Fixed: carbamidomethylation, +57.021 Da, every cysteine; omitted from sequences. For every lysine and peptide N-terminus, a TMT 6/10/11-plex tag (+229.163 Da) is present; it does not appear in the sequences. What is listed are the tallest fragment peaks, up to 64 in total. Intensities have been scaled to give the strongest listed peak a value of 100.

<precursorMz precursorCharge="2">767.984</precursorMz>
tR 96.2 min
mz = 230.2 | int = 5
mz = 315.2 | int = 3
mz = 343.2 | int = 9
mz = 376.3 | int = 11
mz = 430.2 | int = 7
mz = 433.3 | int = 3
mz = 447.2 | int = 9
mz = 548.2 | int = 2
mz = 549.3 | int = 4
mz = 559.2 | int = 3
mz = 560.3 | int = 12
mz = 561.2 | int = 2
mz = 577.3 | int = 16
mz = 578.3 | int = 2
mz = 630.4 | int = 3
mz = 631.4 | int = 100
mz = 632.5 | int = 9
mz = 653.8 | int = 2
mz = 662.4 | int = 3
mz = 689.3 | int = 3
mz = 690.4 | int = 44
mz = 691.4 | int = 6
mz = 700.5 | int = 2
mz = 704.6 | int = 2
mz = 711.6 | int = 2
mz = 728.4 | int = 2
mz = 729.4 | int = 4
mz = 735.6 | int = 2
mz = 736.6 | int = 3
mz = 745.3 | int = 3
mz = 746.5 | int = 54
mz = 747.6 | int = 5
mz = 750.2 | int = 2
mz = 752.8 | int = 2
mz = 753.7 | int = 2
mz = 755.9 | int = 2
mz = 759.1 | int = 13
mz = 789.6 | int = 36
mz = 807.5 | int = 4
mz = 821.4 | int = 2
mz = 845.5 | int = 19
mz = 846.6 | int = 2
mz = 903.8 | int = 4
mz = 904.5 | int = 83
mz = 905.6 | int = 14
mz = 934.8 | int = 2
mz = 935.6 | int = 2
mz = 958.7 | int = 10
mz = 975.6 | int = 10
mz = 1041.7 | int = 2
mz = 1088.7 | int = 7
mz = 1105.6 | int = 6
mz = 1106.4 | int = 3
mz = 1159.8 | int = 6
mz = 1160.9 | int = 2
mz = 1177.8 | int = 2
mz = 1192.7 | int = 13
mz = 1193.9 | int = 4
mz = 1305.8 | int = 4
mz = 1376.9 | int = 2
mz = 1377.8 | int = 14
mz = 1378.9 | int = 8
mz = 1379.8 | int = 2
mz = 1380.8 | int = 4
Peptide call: LSFLVN(deam)ALAK - very strong
PTMs: deamidation on N6; Molecular formula: C67[13C]8H125N13[15N]2O18; Calculated mass: 1533.9536 Da; Bond coverage: 9 of 9; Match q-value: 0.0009; Species: Homo sapiens; Measured neutral mass: 1533.953 Da
Peak assignments:
mz = 230.2 | int = 5 | ion = ?
mz = 315.2 | int = 3 | ion = a1
mz = 343.2 | int = 9 | ion = b1
mz = 376.3 | int = 11 | ion = y1
mz = 430.2 | int = 7 | ion = ?
mz = 433.3 | int = 3 | ion = ?
mz = 447.2 | int = 9 | ion = y2
mz = 548.2 | int = 2 | ion = ?
mz = 549.3 | int = 4 | ion = a3
mz = 559.2 | int = 3 | ion = b3-H2O
mz = 560.3 | int = 12 | ion = y3
mz = 561.2 | int = 2 | ion = y3 iso1
mz = 577.3 | int = 16 | ion = b3
mz = 578.3 | int = 2 | ion = b3 iso1
mz = 630.4 | int = 3 | ion = ?
mz = 631.4 | int = 100 | ion = y4
mz = 632.5 | int = 9 | ion = y4 iso1
mz = 653.8 | int = 2 | ion = ?
mz = 662.4 | int = 3 | ion = a4
mz = 689.3 | int = 3 | ion = ?
mz = 690.4 | int = 44 | ion = b4
mz = 691.4 | int = 6 | ion = b4 iso1
mz = 700.5 | int = 2 | ion = ?
mz = 704.6 | int = 2 | ion = ?
mz = 711.6 | int = 2 | ion = ?
mz = 728.4 | int = 2 | ion = ?
mz = 729.4 | int = 4 | ion = y5-NH3
mz = 735.6 | int = 2 | ion = ?
mz = 736.6 | int = 3 | ion = ?
mz = 745.3 | int = 3 | ion = ?
mz = 746.5 | int = 54 | ion = y5
mz = 747.6 | int = 5 | ion = y5 iso1
mz = 750.2 | int = 2 | ion = ?
mz = 752.8 | int = 2 | ion = ?
mz = 753.7 | int = 2 | ion = ?
mz = 755.9 | int = 2 | ion = ?
mz = 759.1 | int = 13 | ion = precursor-H2O^2
mz = 789.6 | int = 36 | ion = b5
mz = 807.5 | int = 4 | ion = ?
mz = 821.4 | int = 2 | ion = ?
mz = 845.5 | int = 19 | ion = y6
mz = 846.6 | int = 2 | ion = y6 iso1
mz = 903.8 | int = 4 | ion = ?
mz = 904.5 | int = 83 | ion = b6
mz = 905.6 | int = 14 | ion = b6 iso1
mz = 934.8 | int = 2 | ion = ?
mz = 935.6 | int = 2 | ion = ?
mz = 958.7 | int = 10 | ion = y7
mz = 975.6 | int = 10 | ion = b7
mz = 1041.7 | int = 2 | ion = ?
mz = 1088.7 | int = 7 | ion = ?
mz = 1105.6 | int = 6 | ion = y8
mz = 1106.4 | int = 3 | ion = y8 iso1
mz = 1159.8 | int = 6 | ion = b9
mz = 1160.9 | int = 2 | ion = b9 iso1
mz = 1177.8 | int = 2 | ion = ?
mz = 1192.7 | int = 13 | ion = y9
mz = 1193.9 | int = 4 | ion = y9 iso1
mz = 1305.8 | int = 4 | ion = ?
mz = 1376.9 | int = 2 | ion = ?
mz = 1377.8 | int = 14 | ion = ?
mz = 1378.9 | int = 8 | ion = ?
mz = 1379.8 | int = 2 | ion = ?
mz = 1380.8 | int = 4 | ion = ?

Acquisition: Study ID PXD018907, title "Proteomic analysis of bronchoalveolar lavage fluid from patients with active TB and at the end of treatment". The sample derives from Homo sapiens. Sample conditions: material: bronchoalveolar lavage fluid supernatant; mixed groups: active TB pretreatment and end of treatment in one TMT set; extract: albumin and IgG depleted, C18 StageTip fractionated peptides; fraction: fraction 8. The protein sample was treated with trypsin for digestion. Spectra were acquired by CID fragmentation; the instrument was Orbitrap Fusion Lumos. Fragment m/z values are accurate only to about 0.5.